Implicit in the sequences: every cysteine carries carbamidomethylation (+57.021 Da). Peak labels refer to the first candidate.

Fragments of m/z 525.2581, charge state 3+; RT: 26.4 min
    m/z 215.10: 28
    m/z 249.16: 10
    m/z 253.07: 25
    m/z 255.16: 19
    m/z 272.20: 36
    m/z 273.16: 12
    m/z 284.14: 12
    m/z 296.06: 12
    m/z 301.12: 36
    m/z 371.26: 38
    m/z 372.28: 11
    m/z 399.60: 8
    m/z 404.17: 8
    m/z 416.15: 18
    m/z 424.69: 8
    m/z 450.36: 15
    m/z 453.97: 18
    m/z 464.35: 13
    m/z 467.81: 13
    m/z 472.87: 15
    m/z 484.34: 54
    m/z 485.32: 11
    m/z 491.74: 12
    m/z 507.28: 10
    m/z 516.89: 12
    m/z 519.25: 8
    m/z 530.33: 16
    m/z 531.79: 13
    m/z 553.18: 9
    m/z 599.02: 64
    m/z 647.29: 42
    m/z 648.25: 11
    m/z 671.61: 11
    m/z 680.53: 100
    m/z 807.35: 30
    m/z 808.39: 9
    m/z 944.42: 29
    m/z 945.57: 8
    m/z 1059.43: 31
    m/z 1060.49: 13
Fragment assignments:
m/z 215.10: b2
m/z 255.16: y2-17
m/z 272.20: y2
m/z 371.26: y3
m/z 372.28: y3 isotope
m/z 399.60: y9^3
m/z 404.17: y6^2
m/z 453.97: y10^3
m/z 464.35: b7^2
m/z 472.87: y7^2
m/z 484.34: y4
m/z 485.32: y4 isotope
m/z 491.74: y11^3
m/z 519.25: prec-18^3
m/z 530.33: y8^2
m/z 599.02: y9^2
m/z 647.29: y5
m/z 648.25: y5 isotope
m/z 680.53: y10^2
m/z 807.35: y6
m/z 808.39: y6 isotope
m/z 944.42: y7
m/z 945.57: y7 isotope
m/z 1059.43: y8
m/z 1060.49: y8 isotope
Likeliest peptide: TLYHDHCYIVPR - 99%
PTMs: only the fixed ones; Formula: C71H104N20O19S; Theoretical neutral mass: 1572.7507 Da; Precursor error: +1.1 ppm; Share of listed intensity explained: 74%; Cleavages seen: 10 of 11; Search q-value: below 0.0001; Observed mass: 1572.752 Da

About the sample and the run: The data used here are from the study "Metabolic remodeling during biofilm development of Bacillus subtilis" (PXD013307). Sample species: Bacillus subtilis subsp. subtilis NCIB 3610 = ATCC 6051 = DSM 10. Conditions of this sample: strain: NCIB 3610; material: pellicle biofilm cells; time: 28 h. The peptides come from proteins digested with trypsin. Fragmented using HCD. The fragment scans are low resolution (about ±0.5 m/z).